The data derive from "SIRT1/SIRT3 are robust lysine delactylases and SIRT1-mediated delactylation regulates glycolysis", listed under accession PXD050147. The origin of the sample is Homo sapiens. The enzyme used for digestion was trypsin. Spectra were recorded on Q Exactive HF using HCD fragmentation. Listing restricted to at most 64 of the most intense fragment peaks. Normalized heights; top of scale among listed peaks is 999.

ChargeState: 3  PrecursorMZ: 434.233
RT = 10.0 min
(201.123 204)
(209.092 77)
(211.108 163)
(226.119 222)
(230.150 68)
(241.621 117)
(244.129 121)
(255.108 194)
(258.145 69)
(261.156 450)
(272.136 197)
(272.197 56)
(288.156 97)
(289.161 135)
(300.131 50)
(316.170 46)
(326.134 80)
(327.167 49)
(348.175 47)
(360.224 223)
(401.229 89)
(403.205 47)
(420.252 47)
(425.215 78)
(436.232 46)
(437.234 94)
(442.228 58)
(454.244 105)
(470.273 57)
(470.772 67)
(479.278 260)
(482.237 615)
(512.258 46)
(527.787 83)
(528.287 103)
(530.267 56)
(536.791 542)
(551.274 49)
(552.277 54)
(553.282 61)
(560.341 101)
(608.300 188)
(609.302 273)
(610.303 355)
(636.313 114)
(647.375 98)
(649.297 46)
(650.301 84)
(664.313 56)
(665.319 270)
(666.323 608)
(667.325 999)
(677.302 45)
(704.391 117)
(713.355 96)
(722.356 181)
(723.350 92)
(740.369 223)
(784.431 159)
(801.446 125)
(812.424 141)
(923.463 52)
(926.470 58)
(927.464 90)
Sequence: EVDRPGSK(lac)VNK
Estimated probability: 75%
Other possibilities: none of these, probability 25%
Peak labels: [(482.237, "b4-H2O"), (536.791, "y9++"), (261.156, "y2"), (479.278, "y8++"), (360.224, "y3"), (201.123, "a2"), (272.136, "internal DR"), (211.108, "b2-H2O"), (801.446, "y7"), (244.129, "y2-NH3"), (241.621, "b4-H2O++"), (704.391, "y6"), (636.313, "b6-H2O"), (528.287, "y9-H2O++ M+1"), (560.341, "y4"), (647.375, "y5"), (288.156, "internal SK(lac)"), (401.229, "y7++"), (527.787, "y9-H2O++"), (326.134, "b3-H2O"), (470.772, "y8-H2O++ M+1"), (442.228, "internal PGSK(lac)"), (470.273, "y8-H2O++"), (923.463, "b8-H2O"), (512.258, "b9-NH3++")]